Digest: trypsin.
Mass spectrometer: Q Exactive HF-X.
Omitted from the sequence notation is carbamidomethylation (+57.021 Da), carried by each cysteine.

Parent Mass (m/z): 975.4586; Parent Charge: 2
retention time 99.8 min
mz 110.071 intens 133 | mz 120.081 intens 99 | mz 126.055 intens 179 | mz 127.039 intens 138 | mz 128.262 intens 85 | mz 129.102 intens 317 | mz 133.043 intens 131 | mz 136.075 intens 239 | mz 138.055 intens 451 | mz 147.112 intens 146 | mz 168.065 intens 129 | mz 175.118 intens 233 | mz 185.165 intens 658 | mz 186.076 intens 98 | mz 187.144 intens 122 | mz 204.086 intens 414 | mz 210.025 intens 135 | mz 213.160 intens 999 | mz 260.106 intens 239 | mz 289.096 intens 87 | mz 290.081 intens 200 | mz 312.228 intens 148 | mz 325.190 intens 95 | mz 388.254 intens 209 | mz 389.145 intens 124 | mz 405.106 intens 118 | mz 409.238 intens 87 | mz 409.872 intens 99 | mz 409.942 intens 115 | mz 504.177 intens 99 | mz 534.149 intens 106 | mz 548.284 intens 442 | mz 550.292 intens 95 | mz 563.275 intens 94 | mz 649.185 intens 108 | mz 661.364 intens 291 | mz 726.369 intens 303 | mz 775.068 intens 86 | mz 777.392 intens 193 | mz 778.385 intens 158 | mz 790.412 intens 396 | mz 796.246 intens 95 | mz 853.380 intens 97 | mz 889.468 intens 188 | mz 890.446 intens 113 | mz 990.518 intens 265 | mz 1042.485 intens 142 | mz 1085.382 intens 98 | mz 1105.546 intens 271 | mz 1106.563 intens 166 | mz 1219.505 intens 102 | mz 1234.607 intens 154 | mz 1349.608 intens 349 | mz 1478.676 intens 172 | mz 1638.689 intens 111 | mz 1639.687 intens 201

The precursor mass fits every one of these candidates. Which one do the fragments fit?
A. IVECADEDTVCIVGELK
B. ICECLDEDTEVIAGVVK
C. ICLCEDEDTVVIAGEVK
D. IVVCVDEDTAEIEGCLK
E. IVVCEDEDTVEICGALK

Option E. Count the b and y ions that match: 2 for A, 1 for B, 1 for C, 5 for D and 14 for E.

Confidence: 99%
Peak identities: 129.102 -> y(1)-18 | 133.043 -> imm C(cam) | 147.112 -> y(1) | 185.165 -> a(2) | 213.160 -> b(2) | 260.106 -> VC internal | 289.096 -> CGA internal | 290.081 -> CE internal | 312.228 -> b(3) | 388.254 -> y(4) | 389.145 -> VCE internal | 405.106 -> CED internal | 504.177 -> VCED internal | 534.149 -> CEDE internal | 548.284 -> y(5) | 661.364 -> y(6) | 790.412 -> y(7) | 889.468 -> y(8) | 990.518 -> y(9) | 1105.546 -> y(10) | 1234.607 -> y(11) | 1349.608 -> y(12) | 1478.676 -> y(13) | 1638.689 -> y(14) | 1639.687 -> y(14) 13C